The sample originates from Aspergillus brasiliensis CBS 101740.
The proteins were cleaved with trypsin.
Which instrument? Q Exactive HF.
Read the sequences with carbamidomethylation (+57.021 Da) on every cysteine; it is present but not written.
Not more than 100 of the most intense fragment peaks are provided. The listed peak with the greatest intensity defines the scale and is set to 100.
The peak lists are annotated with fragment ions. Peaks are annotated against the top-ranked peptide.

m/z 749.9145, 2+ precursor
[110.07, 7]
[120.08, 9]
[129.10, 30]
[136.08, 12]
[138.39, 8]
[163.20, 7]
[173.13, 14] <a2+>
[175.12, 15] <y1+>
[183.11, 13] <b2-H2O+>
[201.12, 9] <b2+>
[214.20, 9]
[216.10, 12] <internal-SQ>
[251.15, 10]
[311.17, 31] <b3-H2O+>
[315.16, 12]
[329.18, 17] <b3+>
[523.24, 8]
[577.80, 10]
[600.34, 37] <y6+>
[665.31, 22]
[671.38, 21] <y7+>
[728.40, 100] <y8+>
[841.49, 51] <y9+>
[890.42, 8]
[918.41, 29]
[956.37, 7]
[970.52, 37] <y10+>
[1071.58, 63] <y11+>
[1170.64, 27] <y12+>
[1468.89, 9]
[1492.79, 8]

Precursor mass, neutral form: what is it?
1497.814 Da, where the mass equals 2 times (m/z − 1.00728).

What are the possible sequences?
ISQVTEIGAPASGLR (confidence 99%)